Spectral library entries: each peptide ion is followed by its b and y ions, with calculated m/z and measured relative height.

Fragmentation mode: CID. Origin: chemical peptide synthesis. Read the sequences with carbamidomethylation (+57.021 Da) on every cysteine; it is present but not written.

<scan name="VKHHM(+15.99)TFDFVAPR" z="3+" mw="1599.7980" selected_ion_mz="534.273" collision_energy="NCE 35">
<Mz>172.108 175.119 183.118 228.171 251.648 272.172 295.176 325.166 343.209 365.230 375.689 426.224 442.277 449.224 502.288 506.737 550.266 580.271 589.346 618.795 629.805 649.324 665.324 687.325 704.373 713.850 750.372 751.372 851.441 897.440 952.489 1012.467 1099.524 1159.535</Mz>
<intensity>1 10 3 11 3 11 6 5 49 6 10 10 54 54 45 100 7 47 73 19 34 10 12 49 54 8 6 11 11 5 5 3 3 1</intensity>
<annotation>"y3 2+" "y1" "b3 2+" "b2" "b4 2+" "y2" "y5 2+" "b5 2+" "y3" "b3" "b6 2+" "y7 2+" "y4" "b7 2+" "b4" "b8 2+" "y9 2+" "b9 2+" "y5" "y10 2+" "b10 2+" "b5" "b11 2+" "y11 2+" "y6" "b12 2+" "b6" "y12 2+" "y7" "b7" "y8" "b8" "y9" "b9"</annotation>
</scan>

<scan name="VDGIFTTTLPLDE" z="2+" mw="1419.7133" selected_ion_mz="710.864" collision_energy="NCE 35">
<Mz>215.103 263.087 272.124 376.171 385.208 473.224 532.277 586.308 633.324 687.356 734.372 788.404 835.420 889.451 948.504 1036.520 1045.556 1149.604 1158.641 1206.625 1273.667 1321.652</Mz>
<intensity>1 4 1 1 2 100 5 15 14 9 5 23 8 9 89 6 1 1 7 1 6 1</intensity>
<annotation>"b2" "y2" "b3" "y3" "b4" "y4" "b5" "y5" "b6" "y6" "b7" "y7" "b8" "y8" "b9" "y9" "b10" "y10" "b11" "y11" "b12" "y12"</annotation>
</scan>

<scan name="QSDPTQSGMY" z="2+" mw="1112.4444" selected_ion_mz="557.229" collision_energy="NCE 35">
<Mz>182.081 216.098 313.122 331.125 370.143 428.178 529.225 585.234 657.284 686.281 744.316 783.334 801.337 898.361 932.378 985.393</Mz>
<intensity>6 1 1 9 1 3 100 1 1 1 1 1 1 1 8 1</intensity>
<annotation>"y1" "b2" "y2" "b3" "y3" "b4" "b5" "y5" "b6" "y6" "b7" "y7" "b8" "y8" "b9" "y9"</annotation>
</scan>

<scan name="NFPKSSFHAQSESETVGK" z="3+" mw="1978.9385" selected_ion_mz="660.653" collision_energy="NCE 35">
<Mz>204.134 244.137 262.119 267.150 303.203 331.169 359.171 375.187 404.250 404.703 418.703 473.233 487.266 508.751 518.251 533.293 574.298 586.781 616.296 620.325 660.315 680.818 703.831 724.334 747.347 749.368 808.399 811.394 836.400 859.921 917.424 933.455 945.458 964.458 1016.495 1035.495 1144.553 1172.554 1319.623</Mz>
<intensity>2 4 5 1 3 17 4 3 6 6 2 11 3 8 4 7 15 9 13 8 1 2 2 6 16 8 4 8 11 100 2 6 3 7 1 9 1 2 1</intensity>
<annotation>"y2" "b4 2+" "b2" "y5 2+" "y3" "b6 2+" "b3" "y7 2+" "y4" "b7 2+" "y8 2+" "b8 2+" "b4" "b9 2+" "y10 2+" "y5" "b5" "y11 2+" "b11 2+" "y6" "y12 2+" "b12 2+" "y13 2+" "b13 2+" "y14 2+" "y7" "b7" "y15 2+" "y8" "y16 2+" "b17 2+" "y17 2+" "b8" "y9" "b9" "y10" "b10" "y11" "y12"</annotation>
</scan>